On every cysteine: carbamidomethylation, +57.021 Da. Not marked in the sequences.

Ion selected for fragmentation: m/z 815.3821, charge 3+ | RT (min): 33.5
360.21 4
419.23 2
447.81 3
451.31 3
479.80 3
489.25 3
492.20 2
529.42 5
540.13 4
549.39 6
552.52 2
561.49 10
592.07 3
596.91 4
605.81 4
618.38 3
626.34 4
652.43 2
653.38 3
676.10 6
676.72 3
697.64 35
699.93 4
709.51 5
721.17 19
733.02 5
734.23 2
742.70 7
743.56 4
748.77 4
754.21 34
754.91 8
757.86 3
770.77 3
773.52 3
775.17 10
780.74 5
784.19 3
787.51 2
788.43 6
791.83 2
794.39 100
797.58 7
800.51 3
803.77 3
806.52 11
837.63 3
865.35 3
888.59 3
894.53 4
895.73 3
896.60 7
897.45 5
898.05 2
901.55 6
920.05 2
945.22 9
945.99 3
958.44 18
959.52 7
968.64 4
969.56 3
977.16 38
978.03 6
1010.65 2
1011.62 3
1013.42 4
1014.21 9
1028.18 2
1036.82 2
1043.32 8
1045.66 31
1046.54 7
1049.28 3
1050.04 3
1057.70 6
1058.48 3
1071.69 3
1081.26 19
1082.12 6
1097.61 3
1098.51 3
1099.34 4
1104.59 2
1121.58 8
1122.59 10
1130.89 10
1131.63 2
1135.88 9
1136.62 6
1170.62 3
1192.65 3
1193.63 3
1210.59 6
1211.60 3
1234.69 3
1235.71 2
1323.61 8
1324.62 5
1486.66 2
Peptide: AIVAHCEDNSLIYGGAM(ox)HEGKR (90%)
Formula: C102H162N32O34S2 | Monoisotopic mass: 2443.1373 Da | Explained intensity: 43% | Backbone bonds with an ion: 15 of 21 | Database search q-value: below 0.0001 | Protein: Dihydroorotase (pyrC, P65905) | Protein positions: 173-194 | Protein's organism: Staphylococcus aureus | Neutral mass: 2443.124 Da | Residues whose order the peaks leave open: A1-I2, E7-D8, N9-S10, G14-A16, G20-K21
Explained peaks:
360.21 → y3+
489.25 → y4+
492.20 → b5+
561.49 → y10++
626.34 → y5+
652.43 → b6+
697.64 → y18+++
721.17 → y19+++
754.21 → y20+++
773.52 → y6+
775.17 → y14++
958.44 → y9+
959.52 → y9+ 13C
977.16 → y17++
1045.66 → y18++
1081.26 → y19++
1097.61 → b10+
1121.58 → y10+
1130.89 → y20++
1135.88 → b21++
1210.59 → b11+
1211.60 → b11+ 13C
1234.69 → y11+
1235.71 → y11+ 13C
1323.61 → b12+
1324.62 → b12+ 13C
1486.66 → b13+

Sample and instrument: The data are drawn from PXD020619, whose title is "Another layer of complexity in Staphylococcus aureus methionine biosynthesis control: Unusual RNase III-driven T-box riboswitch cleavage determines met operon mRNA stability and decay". Sample: Staphylococcus aureus subsp. aureus str. Newman. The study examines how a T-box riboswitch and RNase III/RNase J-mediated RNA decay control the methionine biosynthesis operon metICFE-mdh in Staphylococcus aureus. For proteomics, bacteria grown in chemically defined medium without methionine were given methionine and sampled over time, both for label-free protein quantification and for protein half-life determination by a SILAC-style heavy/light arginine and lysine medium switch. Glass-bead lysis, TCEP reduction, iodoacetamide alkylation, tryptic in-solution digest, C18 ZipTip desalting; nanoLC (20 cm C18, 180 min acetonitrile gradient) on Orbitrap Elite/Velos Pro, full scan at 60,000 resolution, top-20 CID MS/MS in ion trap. Recorded for this sample: strain: Newman; material: cells; medium: chemically defined medium without methionine; treatment: methionine addition after methionine deprivation; dose: 10 mM methionine; time: 60 min after methionine addition; method: Orbitrap Elite, label-free. Digestion enzyme: trypsin. These are CID spectra. Fragments were measured at unit resolution, so match them within 0.5 m/z.